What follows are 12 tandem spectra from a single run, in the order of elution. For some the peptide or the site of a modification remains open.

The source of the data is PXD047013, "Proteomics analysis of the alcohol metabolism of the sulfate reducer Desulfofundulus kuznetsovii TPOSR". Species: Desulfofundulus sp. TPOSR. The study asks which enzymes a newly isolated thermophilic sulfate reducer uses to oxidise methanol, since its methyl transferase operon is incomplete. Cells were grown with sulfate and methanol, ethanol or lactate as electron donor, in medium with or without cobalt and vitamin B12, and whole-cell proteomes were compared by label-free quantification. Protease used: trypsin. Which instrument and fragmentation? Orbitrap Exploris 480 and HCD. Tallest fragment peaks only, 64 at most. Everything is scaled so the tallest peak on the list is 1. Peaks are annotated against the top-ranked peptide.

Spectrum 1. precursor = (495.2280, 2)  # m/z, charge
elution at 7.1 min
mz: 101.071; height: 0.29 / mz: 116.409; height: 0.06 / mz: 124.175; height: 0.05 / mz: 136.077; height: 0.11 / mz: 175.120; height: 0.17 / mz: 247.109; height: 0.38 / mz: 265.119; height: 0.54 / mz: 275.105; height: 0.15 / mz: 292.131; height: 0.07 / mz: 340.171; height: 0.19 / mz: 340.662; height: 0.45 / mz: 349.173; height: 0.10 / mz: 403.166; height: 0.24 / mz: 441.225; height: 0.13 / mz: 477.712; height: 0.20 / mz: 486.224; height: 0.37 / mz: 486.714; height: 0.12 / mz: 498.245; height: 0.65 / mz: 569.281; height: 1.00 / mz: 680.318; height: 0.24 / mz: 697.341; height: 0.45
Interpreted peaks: y1 +R 175.120, y3 +HE 441.225, y4 +G 498.245, y5 +A 569.281, y6 +Q 697.341, y6++ 349.173, y6-NH3 680.318, y6-H2O++ 340.171, y6-NH3++ 340.662, b2-H2O 275.105, b3-H2O 403.166, a2 265.119, precursor-H2O++ 486.224, precursor-NH3++ 486.714, internal-YQ 292.131, imm. Q 101.071, imm. Y 136.077
Proposed peptides: {"EYQAGHER": 0.99}
Theoretical neutral mass: 988.4363 Da | Error: +5.2 ppm | Share of listed intensity explained: 88% | From protein: Rpn family recombination-promoting nuclease/putative transposase (GFC01_13555, A0A6N7IUP1) | Residues the ladder does not order: E1-Y2, H6-E7

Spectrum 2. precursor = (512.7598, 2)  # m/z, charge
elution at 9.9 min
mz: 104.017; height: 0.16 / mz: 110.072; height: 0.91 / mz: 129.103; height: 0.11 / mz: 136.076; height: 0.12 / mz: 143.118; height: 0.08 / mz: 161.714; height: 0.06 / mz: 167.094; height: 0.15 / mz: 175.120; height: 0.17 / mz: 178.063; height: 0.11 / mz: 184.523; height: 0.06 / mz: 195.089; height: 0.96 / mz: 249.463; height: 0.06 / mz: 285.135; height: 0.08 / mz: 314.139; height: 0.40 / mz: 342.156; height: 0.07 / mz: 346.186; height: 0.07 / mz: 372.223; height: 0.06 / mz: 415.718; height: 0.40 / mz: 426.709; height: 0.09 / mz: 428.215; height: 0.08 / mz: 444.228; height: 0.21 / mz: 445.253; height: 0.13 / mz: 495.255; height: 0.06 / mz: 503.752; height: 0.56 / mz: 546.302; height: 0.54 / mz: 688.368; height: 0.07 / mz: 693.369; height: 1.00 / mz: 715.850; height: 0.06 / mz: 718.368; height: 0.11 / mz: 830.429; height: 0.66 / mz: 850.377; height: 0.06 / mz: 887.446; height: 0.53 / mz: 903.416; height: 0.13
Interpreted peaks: y1 +R 175.120, y3 +NG 346.186, y4 +V 445.253, y5 +T 546.302, y6 +F 693.369, y7 +H 830.429, y7++ 415.718, y8 +G 887.446, y8++ 444.228, b2 +HG 195.089, b3-H2O 314.139, a2 167.094, precursor-H2O++ 503.752, internal-HF 285.135, internal-GHF 342.156, imm. H 110.072
Proposed peptides: {"HGHFTVNGR": 0.99}
Theoretical neutral mass: 1023.4999 Da | Error: +5.1 ppm | Share of listed intensity explained: 82% | Residues the ladder does not order: N7-G8

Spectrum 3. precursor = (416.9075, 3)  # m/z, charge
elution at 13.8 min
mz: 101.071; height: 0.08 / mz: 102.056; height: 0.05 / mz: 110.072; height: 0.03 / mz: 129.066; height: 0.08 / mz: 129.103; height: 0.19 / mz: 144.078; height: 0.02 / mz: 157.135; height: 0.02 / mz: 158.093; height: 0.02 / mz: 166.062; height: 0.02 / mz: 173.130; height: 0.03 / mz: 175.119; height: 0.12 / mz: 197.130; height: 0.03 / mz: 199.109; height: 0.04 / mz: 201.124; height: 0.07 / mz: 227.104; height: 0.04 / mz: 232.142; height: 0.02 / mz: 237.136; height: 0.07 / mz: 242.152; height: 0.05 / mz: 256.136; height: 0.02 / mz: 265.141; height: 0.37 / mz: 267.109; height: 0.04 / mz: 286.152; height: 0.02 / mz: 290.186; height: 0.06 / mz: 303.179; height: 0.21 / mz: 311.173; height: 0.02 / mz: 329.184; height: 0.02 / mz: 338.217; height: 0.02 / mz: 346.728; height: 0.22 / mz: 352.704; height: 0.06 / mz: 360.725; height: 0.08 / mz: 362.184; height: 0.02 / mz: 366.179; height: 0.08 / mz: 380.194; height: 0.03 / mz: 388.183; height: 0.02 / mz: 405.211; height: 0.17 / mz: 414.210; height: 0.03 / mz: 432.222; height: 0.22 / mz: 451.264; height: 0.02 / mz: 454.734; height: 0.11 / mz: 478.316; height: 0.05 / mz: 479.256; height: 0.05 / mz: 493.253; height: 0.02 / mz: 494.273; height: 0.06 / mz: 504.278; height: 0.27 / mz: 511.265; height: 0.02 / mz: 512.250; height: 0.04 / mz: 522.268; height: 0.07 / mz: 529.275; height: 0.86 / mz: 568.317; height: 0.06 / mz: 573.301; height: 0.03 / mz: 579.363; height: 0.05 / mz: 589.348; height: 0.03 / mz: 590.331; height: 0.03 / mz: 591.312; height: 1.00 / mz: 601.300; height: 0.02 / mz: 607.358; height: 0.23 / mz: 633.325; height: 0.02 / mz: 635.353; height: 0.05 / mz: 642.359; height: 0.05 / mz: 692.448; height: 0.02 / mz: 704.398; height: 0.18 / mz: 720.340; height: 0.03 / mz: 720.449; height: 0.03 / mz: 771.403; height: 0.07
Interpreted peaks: y1 +R 175.119, y2 +G 232.142, y3 +A 303.179, y4 +E 432.222, y5 +P 529.275, y5++ 265.141, y6 +I 642.359, y7 +E 771.403, y8++ +H 454.734, y10++ +KV 568.317, b4 478.316, b5 +E 607.358, b6 +I 720.449, b6++ 360.725, y1-NH3 158.093, y3-NH3 286.152, y4-H2O 414.210, y5-H2O 511.265, y5-NH3 512.250, y5-H2O++ 256.136, b5-H2O 589.348, b5-NH3 590.331, a5 579.363, a6 692.448, internal-AG-CO 101.071, internal-AG 129.066, internal-PE-CO 199.109, internal-PE 227.104, internal-VH 237.136, internal-HE 267.109, internal-HEI-H2O 362.184, internal-VHE 366.179, internal-HEI 380.194, internal-KVHE 494.273, imm. E 102.056, imm. H 110.072
Proposed peptides: {"LKVHEIPEAGR": 0.99}
Theoretical neutral mass: 1247.6986 Da | Error: +1.6 ppm | Share of listed intensity explained: 55% | Residues the ladder does not order: K2-V3

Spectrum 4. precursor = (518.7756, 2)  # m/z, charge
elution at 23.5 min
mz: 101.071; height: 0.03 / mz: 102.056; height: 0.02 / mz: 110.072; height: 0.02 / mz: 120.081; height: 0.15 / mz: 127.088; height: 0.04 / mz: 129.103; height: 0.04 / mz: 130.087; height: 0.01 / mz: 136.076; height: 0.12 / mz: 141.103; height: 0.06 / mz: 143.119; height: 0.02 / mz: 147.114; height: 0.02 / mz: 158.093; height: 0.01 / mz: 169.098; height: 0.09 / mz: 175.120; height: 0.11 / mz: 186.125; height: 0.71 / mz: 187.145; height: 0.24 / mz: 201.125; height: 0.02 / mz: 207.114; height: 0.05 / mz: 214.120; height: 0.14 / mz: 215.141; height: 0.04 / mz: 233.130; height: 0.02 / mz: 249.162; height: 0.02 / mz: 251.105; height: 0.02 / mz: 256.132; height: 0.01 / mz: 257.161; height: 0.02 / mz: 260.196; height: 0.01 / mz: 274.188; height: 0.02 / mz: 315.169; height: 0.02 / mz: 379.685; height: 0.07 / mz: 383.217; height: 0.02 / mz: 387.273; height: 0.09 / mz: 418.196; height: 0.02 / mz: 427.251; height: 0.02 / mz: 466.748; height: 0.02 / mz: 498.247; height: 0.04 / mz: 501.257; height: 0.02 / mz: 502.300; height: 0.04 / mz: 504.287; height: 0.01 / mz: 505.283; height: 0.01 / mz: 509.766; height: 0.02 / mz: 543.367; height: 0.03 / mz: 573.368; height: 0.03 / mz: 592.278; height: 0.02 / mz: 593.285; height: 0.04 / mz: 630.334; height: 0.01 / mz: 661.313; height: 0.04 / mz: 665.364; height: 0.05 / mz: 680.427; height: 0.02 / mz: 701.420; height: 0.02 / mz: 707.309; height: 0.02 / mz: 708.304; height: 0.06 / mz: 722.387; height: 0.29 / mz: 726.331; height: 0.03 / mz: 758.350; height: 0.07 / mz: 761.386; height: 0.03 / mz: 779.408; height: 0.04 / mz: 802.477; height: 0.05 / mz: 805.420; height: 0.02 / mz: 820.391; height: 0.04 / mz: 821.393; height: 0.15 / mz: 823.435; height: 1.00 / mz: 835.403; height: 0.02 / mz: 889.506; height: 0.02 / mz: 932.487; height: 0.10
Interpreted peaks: y1 +R 175.120, y2 +V 274.188, y3 +L 387.273, y4 +D 502.300, y5 +Y 665.364, y6 +G 722.387, y7 +T 823.435, b2 +NV 214.120, b3 +T 315.169, y1-NH3 158.093, y2-NH3 257.161, y7-H2O 805.420, a2 186.125, internal-VT 201.125, imm. Y 136.076
Proposed peptides: {"NVTGYDLVR": 0.99}
Theoretical neutral mass: 1035.5349 Da | Error: +1.7 ppm | Share of listed intensity explained: 57% | From protein: Glycolate oxidase (SAMN02745219_02946, A0A1M6KQQ4) | Residues the ladder does not order: N1-V2

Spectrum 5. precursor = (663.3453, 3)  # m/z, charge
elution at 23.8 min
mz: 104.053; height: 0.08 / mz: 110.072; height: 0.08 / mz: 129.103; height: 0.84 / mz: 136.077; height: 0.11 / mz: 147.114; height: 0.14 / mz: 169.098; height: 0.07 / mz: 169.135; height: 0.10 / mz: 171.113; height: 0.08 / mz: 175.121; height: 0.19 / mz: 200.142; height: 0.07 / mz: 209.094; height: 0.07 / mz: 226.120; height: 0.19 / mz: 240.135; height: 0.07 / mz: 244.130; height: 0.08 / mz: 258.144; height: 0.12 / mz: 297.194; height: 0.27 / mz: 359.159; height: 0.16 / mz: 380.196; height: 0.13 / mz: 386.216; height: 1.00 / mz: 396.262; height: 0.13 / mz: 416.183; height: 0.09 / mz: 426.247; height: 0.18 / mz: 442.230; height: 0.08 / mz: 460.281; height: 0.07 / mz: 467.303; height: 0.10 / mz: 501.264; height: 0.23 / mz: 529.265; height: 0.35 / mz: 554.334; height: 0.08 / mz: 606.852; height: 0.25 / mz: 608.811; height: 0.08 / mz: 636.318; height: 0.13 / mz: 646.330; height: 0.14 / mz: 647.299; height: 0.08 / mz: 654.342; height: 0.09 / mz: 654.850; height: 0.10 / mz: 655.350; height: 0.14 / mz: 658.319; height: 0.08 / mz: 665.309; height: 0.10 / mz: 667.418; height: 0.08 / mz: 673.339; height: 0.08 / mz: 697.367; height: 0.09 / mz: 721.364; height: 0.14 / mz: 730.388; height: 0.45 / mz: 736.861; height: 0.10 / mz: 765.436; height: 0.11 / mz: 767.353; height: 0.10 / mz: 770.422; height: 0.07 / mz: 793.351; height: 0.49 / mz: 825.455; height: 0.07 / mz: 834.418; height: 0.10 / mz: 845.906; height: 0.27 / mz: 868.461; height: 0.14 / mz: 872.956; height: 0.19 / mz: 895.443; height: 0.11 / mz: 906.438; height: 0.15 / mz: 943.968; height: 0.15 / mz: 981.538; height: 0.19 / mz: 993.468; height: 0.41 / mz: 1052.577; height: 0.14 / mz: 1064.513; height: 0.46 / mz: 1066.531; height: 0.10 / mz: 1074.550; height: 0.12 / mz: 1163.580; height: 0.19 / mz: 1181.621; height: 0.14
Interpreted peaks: y1 +R 175.121, y3 +PN 386.216, y6 +EYD 793.351, y7 +I 906.438, y8 +S 993.468, y9 +A 1064.513, y10 +V 1163.580, y13++ +PAK 730.388, y16++ +DGI 872.956, b2 +DK 244.130, b3 +D 359.159, b4 +G 416.183, b5 +I 529.265, b7 +PA 697.367, b8 +K 825.455, y12-NH3++ 673.339, b2-H2O 226.120, b13-NH3++ 654.342, internal-PA 169.098, internal-GI 171.113, internal-AK 200.142, internal-PAK 297.194, internal-PAKV 396.262, internal-PAKVA 467.303, internal-PAKVAS 554.334, imm. Y 136.077
Proposed peptides: {"DKDGIPAKVASIEYDPNR": 0.99}
Theoretical neutral mass: 1987.0011 Da | Error: +6.5 ppm | Share of listed intensity explained: 51% | From protein: Large ribosomal subunit protein uL2 (rplB, A0A1M6G831) | Residues the ladder does not order: D1-K2, P6-A7, E13-D15, P16-N17

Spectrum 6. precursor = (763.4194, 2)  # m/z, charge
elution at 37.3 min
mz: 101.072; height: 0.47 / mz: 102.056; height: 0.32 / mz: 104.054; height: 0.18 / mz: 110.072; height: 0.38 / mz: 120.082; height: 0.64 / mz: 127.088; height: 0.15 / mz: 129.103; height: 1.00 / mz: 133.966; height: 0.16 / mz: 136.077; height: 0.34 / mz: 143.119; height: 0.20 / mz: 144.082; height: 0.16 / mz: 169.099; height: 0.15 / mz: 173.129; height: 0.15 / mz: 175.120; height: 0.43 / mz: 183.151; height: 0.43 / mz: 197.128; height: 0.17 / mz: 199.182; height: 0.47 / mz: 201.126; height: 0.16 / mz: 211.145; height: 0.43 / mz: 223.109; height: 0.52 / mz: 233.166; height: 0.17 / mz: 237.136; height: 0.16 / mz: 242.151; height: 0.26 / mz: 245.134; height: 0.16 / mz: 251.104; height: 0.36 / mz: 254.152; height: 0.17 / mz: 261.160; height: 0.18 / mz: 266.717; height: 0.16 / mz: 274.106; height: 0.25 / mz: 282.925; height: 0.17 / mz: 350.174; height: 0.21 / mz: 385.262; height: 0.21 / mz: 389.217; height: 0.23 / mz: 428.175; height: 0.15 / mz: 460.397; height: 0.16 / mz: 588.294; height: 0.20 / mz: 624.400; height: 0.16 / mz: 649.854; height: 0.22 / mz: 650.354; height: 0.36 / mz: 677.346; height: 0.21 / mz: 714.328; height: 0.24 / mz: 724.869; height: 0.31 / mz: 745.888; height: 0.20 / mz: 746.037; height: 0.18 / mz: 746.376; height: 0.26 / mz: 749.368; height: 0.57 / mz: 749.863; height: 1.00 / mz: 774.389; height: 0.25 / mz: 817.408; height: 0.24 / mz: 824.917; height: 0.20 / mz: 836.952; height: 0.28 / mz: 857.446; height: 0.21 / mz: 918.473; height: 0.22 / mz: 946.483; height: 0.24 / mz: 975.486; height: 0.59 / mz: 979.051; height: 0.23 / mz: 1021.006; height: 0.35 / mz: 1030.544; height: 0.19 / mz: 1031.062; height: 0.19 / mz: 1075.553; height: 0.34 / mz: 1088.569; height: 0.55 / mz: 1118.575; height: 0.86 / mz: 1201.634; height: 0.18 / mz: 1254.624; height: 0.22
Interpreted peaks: y1 +R 175.120, y6 746.376, y7 +A 817.408, y8 +T 918.473, y9 +G 975.486, y10 +L 1088.569, b3 +AGI 242.151, a2 101.072, imm. E 102.056
Proposed peptides: {"AGIPVLGTAVEDIDR": 0.90}
Theoretical neutral mass: 1524.8148 Da | Error: +6.2 ppm | Share of listed intensity explained: 17% | From protein: Carbamoyl phosphate synthase large chain (carB, A0A6N7IS69) | Residues the ladder does not order: A1-I3, P4-V5, V10-D14

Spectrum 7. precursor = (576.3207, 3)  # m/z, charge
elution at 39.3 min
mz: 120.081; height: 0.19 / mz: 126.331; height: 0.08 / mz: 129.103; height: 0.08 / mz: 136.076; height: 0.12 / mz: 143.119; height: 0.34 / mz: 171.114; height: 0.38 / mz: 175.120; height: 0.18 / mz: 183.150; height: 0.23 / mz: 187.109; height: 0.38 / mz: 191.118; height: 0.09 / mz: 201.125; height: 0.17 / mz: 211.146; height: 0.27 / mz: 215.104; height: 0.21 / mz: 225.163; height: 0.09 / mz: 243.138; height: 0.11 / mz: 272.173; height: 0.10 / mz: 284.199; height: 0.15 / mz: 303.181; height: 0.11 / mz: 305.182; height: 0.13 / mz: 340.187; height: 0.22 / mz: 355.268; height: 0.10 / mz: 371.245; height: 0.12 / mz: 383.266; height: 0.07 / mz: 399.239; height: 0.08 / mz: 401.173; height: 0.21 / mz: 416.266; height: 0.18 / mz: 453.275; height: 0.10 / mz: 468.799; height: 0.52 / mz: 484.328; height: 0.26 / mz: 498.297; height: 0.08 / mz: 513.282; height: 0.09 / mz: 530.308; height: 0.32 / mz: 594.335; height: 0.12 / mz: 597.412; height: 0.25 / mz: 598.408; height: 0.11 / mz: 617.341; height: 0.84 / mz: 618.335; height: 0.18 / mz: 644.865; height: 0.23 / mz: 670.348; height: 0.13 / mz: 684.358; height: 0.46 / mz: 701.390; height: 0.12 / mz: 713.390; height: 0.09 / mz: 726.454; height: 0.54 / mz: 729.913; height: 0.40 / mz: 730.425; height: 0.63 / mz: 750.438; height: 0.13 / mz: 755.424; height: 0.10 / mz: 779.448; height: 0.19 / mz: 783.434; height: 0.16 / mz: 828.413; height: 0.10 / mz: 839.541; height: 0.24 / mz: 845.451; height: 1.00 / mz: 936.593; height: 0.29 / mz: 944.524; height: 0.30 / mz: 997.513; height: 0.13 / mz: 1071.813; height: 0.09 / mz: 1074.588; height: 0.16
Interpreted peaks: y1 +R 175.120, y2 +Q 303.181, y3 +L 416.266, y4 +N 530.308, y5 +S 617.341, y6 +L 730.425, y7 +D 845.451, y8 +V 944.524, b2 +LG 171.114, b3 +L 284.199, b4 +V 383.266, b5 +D 498.297, b7 +AD 684.358, b8 +V 783.434, b10 +VD 997.513, y3-NH3 399.239, y4-NH3 513.282, y6-NH3 713.390, a2 143.119, internal-VD-CO 187.109, internal-LS 201.125, internal-VD 215.104
Proposed peptides: {"LGLVDADVVDLSNLQR": 0.99}
Theoretical neutral mass: 1725.9261 Da | Error: +8.2 ppm | Share of listed intensity explained: 50% | Residues the ladder does not order: L1-G2, A6-D7

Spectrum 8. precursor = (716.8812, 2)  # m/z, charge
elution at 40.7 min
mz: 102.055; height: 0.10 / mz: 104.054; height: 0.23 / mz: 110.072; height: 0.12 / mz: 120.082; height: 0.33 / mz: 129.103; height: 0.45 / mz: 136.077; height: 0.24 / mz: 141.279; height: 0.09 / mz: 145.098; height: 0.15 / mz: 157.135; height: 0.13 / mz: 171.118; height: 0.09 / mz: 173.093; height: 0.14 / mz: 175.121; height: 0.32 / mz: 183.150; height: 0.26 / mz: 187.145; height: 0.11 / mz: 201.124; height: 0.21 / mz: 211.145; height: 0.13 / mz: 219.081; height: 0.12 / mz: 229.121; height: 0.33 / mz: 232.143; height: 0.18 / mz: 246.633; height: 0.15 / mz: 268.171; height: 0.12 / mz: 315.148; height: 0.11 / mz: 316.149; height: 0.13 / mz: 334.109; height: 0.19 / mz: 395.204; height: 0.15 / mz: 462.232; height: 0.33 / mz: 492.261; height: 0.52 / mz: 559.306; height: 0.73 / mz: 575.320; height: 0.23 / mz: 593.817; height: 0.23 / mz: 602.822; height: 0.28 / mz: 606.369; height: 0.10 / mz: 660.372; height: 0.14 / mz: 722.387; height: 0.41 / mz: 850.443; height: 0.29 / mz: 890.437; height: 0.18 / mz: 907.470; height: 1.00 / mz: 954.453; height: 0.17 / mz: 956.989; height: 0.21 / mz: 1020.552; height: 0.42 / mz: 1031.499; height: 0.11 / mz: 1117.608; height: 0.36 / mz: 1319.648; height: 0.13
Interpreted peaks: y1 +R 175.121, y2 +G 232.143, y4 +TE 462.232, y5 +L 575.320, y6 +F 722.387, y7 +Q 850.443, y8 +G 907.470, y9 +L 1020.552, y10 +P 1117.608, y10++ 559.306, y11++ +S 602.822, y12 +D 1319.648, b2 +LD 229.121, b3 +S 316.149, y8-NH3 890.437, y11-H2O++ 593.817, a2 201.124, internal-PL-CO 183.150, internal-PL 211.145, imm. E 102.055, imm. F 120.082
Proposed peptides: {"LDSPLGQFLTEGR": 0.99}
Theoretical neutral mass: 1431.7358 Da | Error: +8.4 ppm | Share of listed intensity explained: 63% | From protein: DNA helicase HerA, contains HAS-barrel and ATPase domains (SAMN02745219_03189, A0A1M6LMF1) | Residues the ladder does not order: T10-E11

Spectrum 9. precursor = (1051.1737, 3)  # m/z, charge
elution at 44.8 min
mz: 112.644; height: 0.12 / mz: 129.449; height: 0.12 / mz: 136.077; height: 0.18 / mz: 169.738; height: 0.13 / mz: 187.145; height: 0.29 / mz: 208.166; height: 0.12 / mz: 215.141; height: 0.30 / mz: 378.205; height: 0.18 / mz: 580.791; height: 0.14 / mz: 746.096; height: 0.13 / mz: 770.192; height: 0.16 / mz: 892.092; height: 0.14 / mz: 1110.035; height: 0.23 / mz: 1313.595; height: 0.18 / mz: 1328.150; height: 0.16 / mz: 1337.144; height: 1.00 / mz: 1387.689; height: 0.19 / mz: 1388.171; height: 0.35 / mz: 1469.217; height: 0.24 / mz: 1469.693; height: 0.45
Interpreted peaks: y19++ 1110.035, y23++ 1337.144, b2 +TL 215.141, b3 +Y 378.205, a2 187.145, imm. Y 136.077
Proposed peptides: {"TLYTPEDIADLDYERDLGFPGSYPFTR": 0.60}

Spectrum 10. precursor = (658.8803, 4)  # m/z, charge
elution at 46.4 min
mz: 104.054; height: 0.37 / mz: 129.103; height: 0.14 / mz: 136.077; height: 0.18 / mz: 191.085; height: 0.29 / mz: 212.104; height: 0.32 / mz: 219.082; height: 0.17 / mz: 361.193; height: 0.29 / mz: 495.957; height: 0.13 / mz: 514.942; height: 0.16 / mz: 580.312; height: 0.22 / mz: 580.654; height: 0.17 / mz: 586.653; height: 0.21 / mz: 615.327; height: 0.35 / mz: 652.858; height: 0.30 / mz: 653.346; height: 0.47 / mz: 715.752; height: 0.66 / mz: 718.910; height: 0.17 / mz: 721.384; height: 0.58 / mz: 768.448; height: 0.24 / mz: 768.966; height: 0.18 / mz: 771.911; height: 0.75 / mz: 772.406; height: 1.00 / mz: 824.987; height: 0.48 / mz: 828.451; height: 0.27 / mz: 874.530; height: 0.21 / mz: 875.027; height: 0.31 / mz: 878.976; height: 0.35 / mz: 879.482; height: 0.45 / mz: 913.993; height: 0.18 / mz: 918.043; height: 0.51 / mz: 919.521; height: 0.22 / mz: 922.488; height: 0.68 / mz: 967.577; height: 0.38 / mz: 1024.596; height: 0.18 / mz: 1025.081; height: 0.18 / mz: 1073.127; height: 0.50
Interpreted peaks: y14++ 718.910, y15++ +V 768.448, y16++ +I 824.987, y17++ +V 874.530, y18++ +S 918.043, y19++ +V 967.577, y20++ +N 1024.596, y21++ +P 1073.127, y21+++ 715.752, b2 +MS 219.082, y1-H2O 129.103, a2 191.085, internal-GGP 212.104, imm. M 104.054, y17++ isotope 875.027
Proposed peptides: {"MSGLVPNVSVIVATIRALKMHGGGPK": 0.90}
Theoretical neutral mass: 2631.4717 Da | Error: +7.8 ppm | Share of listed intensity explained: 40% | From protein: Formate--tetrahydrofolate ligase (fhs, A0A1M6DXT7) | Residues the ladder does not order: M1-S2, G3-V5, A13-K26

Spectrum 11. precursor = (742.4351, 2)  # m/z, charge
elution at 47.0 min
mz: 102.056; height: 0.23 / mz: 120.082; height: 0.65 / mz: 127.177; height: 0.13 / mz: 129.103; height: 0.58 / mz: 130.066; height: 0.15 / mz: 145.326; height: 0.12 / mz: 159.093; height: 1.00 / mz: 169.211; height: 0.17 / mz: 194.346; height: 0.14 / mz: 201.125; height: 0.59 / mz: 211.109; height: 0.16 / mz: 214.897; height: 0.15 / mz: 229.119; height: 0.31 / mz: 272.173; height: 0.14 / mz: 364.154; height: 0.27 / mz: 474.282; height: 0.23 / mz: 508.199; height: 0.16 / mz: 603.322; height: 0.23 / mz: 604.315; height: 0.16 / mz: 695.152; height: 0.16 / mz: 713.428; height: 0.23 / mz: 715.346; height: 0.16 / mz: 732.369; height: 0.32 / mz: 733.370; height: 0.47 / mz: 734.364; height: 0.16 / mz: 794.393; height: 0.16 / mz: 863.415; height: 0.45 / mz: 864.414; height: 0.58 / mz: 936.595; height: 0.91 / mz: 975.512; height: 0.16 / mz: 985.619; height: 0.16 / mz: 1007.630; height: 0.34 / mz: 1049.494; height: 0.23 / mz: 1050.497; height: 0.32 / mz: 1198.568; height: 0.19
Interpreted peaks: y2 +PR 272.173, y8 936.595, y9 +A 1007.630, b3 +FTD 364.154, imm. E 102.056, imm. F 120.082
Proposed peptides: {"FTDIAPILEVLPR": 0.90}
Theoretical neutral mass: 1482.8446 Da | Error: +7.4 ppm | Share of listed intensity explained: 24% | From protein: Iron-sulfur cluster-binding protein (SAMN02745219_00336, A0A1M6B7J8) | Residues the ladder does not order: F1-D3, P6-L11, P12-R13

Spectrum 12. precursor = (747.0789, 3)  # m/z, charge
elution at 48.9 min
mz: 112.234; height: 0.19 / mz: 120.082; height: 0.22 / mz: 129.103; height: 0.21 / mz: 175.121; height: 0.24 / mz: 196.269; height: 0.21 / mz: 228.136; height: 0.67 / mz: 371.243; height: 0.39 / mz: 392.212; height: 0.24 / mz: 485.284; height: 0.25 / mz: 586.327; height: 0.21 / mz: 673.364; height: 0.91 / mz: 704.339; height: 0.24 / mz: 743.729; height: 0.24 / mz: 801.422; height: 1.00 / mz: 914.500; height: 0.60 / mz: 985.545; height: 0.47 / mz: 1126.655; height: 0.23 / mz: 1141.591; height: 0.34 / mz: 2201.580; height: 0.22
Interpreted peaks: y1 +R 175.121, y3 +PV 371.243, y4 +N 485.284, y5 +T 586.327, y6 +S 673.364, y7 +Q 801.422, y8 +L 914.500, y9 +A 985.545, b2 +LN 228.136, b10 1141.591, y7-H2O++ 392.212, imm. F 120.082
Proposed peptides: {"LNIPIEQFGELALQSTNPVR": 0.99}
Theoretical neutral mass: 2238.2008 Da | Error: +6.3 ppm | Share of listed intensity explained: 78% | From protein: CoA-substrate-specific enzyme activase, putative (SAMN02745219_03170, A0A1M6LK93) | Residues the ladder does not order: L1-N2, I3-E10, P18-V19